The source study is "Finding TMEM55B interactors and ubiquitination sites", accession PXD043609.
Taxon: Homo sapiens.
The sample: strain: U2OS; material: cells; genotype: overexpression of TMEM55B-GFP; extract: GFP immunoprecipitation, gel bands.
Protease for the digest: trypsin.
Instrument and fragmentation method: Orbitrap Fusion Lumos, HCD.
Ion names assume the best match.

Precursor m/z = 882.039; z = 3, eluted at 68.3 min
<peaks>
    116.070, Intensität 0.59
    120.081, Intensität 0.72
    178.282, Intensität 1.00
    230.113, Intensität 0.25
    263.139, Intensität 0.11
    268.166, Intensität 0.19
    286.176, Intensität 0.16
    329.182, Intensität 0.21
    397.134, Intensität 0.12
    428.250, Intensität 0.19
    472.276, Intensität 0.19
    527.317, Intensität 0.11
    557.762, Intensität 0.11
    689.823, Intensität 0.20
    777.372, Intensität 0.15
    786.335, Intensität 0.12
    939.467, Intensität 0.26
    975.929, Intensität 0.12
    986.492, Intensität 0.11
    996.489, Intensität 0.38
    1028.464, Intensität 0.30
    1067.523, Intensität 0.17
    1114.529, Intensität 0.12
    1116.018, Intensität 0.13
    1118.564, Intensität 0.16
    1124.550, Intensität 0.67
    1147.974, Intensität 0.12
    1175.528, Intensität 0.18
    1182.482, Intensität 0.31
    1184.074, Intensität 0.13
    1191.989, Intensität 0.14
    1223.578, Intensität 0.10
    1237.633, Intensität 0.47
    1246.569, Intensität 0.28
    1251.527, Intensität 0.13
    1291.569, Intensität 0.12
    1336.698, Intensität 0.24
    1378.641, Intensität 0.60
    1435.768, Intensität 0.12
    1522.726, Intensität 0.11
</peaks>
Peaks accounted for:
ion	m/z
y1	116.070
y2	263.139
b6	786.335
b8	1028.464
b9	1175.528
b10	1246.569
b19^2	1147.974
b20-H2O^2	1182.482
AKE internal	329.182
Imm-F	120.081
Likeliest peptide: EREQQDLEFAKEMAEDDDDSFP (highly likely, 90%)
Mods: none | Chemical formula: C110H162N28O46S | Theoretical neutral mass: 2643.0919 Da | Bond coverage: 7 of 21 | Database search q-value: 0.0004 | From protein: 26S proteasome non-ATPase regulatory subunit 3 (PSMD3, O43242) | Residues: 513-534 | Precursor neutral mass: 2643.095 Da | Order taken from the database: E1-D6, L7-E8, K11-D19